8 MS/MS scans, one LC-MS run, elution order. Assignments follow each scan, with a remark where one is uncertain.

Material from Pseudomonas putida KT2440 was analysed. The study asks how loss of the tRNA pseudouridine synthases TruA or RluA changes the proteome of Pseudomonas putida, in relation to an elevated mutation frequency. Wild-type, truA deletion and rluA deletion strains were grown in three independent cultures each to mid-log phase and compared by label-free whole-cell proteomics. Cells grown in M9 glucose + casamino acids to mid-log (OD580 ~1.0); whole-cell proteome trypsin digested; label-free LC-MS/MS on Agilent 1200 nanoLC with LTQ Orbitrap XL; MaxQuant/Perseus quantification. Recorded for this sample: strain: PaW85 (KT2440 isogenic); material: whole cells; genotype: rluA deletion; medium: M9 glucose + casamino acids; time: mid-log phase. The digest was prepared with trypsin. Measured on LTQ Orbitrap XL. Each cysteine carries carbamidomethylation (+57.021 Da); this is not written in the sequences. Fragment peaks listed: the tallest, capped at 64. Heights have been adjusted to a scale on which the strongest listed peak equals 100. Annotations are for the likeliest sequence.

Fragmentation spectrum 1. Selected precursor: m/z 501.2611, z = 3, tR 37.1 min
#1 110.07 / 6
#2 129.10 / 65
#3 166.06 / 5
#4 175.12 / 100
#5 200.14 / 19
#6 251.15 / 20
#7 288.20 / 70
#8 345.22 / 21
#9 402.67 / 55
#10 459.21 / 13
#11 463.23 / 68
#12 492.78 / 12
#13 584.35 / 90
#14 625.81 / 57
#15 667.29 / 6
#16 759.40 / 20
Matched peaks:
y1 175.12
y2 288.20
y6 584.35
y11^2 625.81
y12^3 463.23
b2 251.15
b7^2 459.21
immonium H 110.07
Proposed peptide: IHEERHDPAGALR via the M+1 peak
Match probability: 0.85
Other contenders: -
Modified residues: none | Measured neutral mass: 1500.761 Da (M+1 peak)

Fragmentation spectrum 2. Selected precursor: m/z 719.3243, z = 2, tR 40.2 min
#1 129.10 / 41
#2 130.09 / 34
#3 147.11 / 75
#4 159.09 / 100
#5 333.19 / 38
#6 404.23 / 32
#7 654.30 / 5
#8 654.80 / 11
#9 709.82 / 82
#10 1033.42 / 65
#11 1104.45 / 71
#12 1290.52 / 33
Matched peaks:
y1 147.11
y2 333.19
y3 404.23
y13^2 654.30
b11 1033.42
b12 1104.45
b13 1290.52
y1-18 129.10
y1-17 130.09
precursor-18^2 709.82
immonium W 159.09
y13^2+i 654.80
Proposed peptide: ETGGGRESGSDAWK via the M+1 peak
Match probability: 0.90
Other contenders: -
Modified residues: none | Measured neutral mass: 1436.634 Da (M+1 peak)

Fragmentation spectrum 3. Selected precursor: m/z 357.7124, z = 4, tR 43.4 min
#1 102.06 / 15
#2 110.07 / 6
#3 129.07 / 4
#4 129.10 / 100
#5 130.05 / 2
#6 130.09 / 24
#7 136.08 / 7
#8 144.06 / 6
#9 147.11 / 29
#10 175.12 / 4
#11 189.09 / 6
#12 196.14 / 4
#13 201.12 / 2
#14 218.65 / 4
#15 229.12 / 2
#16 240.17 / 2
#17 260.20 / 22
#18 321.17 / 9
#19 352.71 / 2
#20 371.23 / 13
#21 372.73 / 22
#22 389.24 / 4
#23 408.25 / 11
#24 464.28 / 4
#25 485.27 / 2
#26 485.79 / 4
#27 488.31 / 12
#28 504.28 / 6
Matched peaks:
y1 147.11
y3 389.24
y4 488.31
y1-18 129.10
y1-17 130.09
y3-18 371.23
immonium E 102.06
Proposed peptide: QAGATVAGLGIVIEK via the M+1 peak
Match probability: 0.55
Other contenders: GRADRLGTVLELK, probability 0.15
Measured neutral mass: 1426.820 Da (M+1 peak)

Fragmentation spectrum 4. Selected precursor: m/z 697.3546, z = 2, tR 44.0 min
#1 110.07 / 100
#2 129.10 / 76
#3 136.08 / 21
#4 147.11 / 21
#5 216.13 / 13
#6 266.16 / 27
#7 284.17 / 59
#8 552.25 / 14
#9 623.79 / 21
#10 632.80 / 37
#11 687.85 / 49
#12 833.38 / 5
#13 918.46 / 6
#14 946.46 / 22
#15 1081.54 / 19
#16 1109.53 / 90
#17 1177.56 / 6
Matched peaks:
y1 147.11
y2 284.17
b7 833.38
b8 946.46
b9 1109.53
b10^2 623.79
y1-18 129.10
y2-18 266.16
a9 1081.54
precursor-18^2 687.85
immonium H 110.07
immonium Y 136.08
Proposed peptide: FRQEGSQLYHK via the M+1 peak
Match probability: 0.90
Other contenders: -
Modified residues: none | Measured neutral mass: 1392.695 Da (M+1 peak)

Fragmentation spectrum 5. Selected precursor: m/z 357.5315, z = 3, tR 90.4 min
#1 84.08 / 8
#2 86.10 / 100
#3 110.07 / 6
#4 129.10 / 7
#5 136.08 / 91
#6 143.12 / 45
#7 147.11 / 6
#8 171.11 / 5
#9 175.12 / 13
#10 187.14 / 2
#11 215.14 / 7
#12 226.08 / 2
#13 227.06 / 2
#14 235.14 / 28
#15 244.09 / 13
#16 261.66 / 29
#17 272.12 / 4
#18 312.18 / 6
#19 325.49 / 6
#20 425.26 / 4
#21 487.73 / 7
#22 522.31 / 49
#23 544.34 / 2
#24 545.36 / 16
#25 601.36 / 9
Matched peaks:
y1 175.12
y2 312.18
y3 425.26
y4 522.31
y4^2 261.66
a2 235.14
internal GL-28 143.12
internal GL 171.11
internal VDG 272.12
immonium L/I 86.10
immonium H 110.07
immonium Y 136.08
Proposed peptide: YVDGLPLHR via the M+1 peak
Match probability: 0.90
Other contenders: TFAQTPLHR, probability 0.05
Modified residues: none | Measured neutral mass: 1069.573 Da (M+1 peak)

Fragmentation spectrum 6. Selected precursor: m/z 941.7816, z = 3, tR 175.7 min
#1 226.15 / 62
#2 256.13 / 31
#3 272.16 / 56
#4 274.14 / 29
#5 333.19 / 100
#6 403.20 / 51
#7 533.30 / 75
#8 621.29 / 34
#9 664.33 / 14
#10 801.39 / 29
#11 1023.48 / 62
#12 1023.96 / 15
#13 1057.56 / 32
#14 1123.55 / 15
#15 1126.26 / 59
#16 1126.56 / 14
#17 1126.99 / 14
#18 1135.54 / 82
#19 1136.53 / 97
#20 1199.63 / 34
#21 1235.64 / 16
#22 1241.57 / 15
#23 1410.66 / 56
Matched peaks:
y2 333.19
y4 533.30
y5 664.33
y6 801.39
y10 1241.57
y10^2 621.29
y20^2 1135.54
b3 274.14
b3-18 256.13
b4-18 403.20
internal PK 226.15
Proposed peptide: TATFMPKPLYGDNGSGM(+15.99)HVHMSIWK via the M+2 peak
Match probability: 0.40
Other contenders: TATFMPKPLYGDNGSGM(+15.99)HVHMSLWK via the M+2 peak, probability 0.15
Measured neutral mass: 2822.323 Da (M+2 peak)

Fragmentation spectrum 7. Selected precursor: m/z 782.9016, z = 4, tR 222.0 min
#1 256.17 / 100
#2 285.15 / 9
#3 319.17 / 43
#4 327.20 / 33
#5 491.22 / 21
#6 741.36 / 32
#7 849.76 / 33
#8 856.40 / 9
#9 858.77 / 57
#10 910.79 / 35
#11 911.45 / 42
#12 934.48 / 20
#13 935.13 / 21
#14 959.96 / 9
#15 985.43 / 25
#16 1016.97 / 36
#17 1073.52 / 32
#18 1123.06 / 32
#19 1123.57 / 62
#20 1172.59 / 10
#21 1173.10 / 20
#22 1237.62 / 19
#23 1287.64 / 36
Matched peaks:
y3 319.17
y5 491.22
y7 741.36
y8 856.40
y9 985.43
y17^2 959.96
y18^2 1016.97
y19^2 1073.52
y20^2 1123.06
y21^2 1172.59
y23^2 1287.64
y23^3 858.77
y25^3 910.79
y26^3 934.48
b3 256.17
b4 327.20
y20^2+i 1123.57
y21^2+i 1173.10
Proposed peptide: ALAAAGVTEVVINHAWLGQQIEDHLGDGSR via the M+1 peak
Match probability: 0.90
Other contenders: -
Modified residues: none | Measured neutral mass: 3127.577 Da (M+1 peak)

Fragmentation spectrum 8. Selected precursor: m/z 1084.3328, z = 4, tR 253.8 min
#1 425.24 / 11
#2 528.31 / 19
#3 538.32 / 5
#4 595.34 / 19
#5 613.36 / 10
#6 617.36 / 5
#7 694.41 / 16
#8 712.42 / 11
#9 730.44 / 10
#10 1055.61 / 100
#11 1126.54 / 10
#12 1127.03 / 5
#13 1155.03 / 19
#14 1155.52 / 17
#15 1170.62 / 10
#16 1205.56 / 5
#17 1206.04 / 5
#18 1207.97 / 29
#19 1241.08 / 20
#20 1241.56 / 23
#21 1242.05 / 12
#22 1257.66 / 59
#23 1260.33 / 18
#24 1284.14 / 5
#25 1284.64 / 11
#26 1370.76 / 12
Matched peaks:
y5 617.36
y6 730.44
y9 1055.61
y9^2 528.31
y11 1257.66
y12 1370.76
y33^3 1207.97
b6 613.36
b7 712.42
b4-18 425.24
b5-18 538.32
b6-18 595.34
b7-18 694.41
Proposed peptide: EIVTLGVPGVDPNKAVGTYVEPKDWNALISDPEVLLIDTR via the M+1 peak
Match probability: 0.55
Other contenders: -
Measured neutral mass: 4333.302 Da (M+1 peak)